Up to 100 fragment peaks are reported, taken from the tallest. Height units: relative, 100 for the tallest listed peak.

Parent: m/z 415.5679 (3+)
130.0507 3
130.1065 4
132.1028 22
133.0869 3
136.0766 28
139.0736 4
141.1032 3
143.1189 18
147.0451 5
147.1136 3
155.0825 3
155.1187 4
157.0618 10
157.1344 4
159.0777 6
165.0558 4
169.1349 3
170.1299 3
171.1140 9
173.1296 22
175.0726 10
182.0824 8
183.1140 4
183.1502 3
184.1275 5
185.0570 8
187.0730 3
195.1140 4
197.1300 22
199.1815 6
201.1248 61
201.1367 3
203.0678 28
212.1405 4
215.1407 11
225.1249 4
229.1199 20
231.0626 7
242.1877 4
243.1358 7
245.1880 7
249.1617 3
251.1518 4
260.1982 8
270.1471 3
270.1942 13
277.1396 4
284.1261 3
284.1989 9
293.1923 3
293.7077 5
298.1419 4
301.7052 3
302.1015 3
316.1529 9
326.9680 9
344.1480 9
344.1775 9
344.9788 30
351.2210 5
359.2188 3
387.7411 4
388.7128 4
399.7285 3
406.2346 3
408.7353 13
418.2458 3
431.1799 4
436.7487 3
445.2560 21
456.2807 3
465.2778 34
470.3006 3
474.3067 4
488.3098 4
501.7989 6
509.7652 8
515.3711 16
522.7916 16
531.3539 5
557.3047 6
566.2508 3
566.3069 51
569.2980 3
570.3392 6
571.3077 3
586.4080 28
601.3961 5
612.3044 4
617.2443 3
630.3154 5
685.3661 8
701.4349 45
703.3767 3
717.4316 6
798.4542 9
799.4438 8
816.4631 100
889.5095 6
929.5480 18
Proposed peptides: {"ISDIDDAVRKL": "almost certain"}
Modified residues: none
Calculated mass: 1243.6772 Da
Error: +3.7 ppm
Matched intensity: 61%
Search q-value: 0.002
Precursor neutral mass: 1243.682 Da
Peak identities: 816.4631: y7 | 201.1248: b2 | 566.3069: y10 2+ | 701.4349: y6 | 465.2778: y8 2+ | 586.4080: y5 | 203.0678: int SD | 173.1296: a2 | 132.1028: y1 | 229.1199: int DI | 929.5480: y8 | 143.1189: int AV-CO | 522.7916: y9 2+ | 515.3711: y4 | 408.7353: y7 2+ | 175.0726: int SD-CO | 344.1480: int DID | 171.1140: int AV | 798.4542: y7-H2O | 316.1529: b3 | 260.1982: y2 | 185.0570: int SD-H2O | 799.4438: y7-NH3 | 231.0626: int DD | 557.3047: b10 2+ | 159.0777: int DA-CO | 351.2210: y6 2+ | 293.7077: y5 2+ | 298.1419: b3-H2O | 431.1799: int SDID | 183.1140: b2-H2O | 242.1877: y2-H2O | 399.7285: y7-H2O 2+ | 302.1015: int DDA | 187.0730: int DA

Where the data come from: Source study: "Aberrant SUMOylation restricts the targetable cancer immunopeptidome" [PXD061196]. Material from Homo sapiens was analysed. Conditions of this sample: strain: Karpas-1106P; material: cells (cell line); health: primary mediastinal large B-cell lymphoma; extract: HLA class-I bound peptides (W6/32 immunopurification). The peptides were not produced by a protease digestion step. The fragmentation method was HCD, and the measurements were made on Q Exactive.